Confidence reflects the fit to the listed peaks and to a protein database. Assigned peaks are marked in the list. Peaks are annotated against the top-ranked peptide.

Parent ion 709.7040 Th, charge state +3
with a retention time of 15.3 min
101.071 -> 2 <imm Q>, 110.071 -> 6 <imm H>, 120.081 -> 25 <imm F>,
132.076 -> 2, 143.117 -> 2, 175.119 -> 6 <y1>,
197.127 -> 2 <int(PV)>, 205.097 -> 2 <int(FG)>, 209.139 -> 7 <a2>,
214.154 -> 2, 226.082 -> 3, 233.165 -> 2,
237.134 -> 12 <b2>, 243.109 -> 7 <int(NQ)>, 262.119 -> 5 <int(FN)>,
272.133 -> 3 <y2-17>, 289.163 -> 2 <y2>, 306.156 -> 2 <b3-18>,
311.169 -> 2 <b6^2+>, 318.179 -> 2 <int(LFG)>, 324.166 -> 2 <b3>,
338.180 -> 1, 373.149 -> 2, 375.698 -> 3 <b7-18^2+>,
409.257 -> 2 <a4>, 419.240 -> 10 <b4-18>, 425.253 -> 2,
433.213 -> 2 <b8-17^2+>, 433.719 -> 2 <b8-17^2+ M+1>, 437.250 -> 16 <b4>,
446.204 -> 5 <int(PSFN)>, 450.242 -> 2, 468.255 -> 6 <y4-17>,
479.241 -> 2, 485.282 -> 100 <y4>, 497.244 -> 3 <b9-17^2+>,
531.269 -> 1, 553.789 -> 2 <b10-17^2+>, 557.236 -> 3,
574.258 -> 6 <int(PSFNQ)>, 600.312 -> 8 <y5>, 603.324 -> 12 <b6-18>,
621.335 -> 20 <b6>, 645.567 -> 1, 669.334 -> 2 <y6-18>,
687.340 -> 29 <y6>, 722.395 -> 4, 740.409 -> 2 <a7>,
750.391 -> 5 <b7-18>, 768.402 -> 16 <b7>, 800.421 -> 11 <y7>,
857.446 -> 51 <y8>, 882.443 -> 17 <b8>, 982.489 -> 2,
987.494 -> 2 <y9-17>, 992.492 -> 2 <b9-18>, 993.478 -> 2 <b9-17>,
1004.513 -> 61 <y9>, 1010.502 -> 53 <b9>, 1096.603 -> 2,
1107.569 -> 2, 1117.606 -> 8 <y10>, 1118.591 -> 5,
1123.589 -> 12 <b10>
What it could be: {"HVSLPSFNQLFGLSDPVNR": "99%"}
Mods: none | Molecular formula: C96H147N27O28 | Calculated monoisotopic mass: 2126.0909 Da | Precursor mass error: -0.3 ppm | Intensity explained: 93% | Cleavages seen: 15 of 18 | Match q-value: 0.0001

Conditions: The protease here was trypsin. Mass spectrometer used: Orbitrap Fusion Lumos.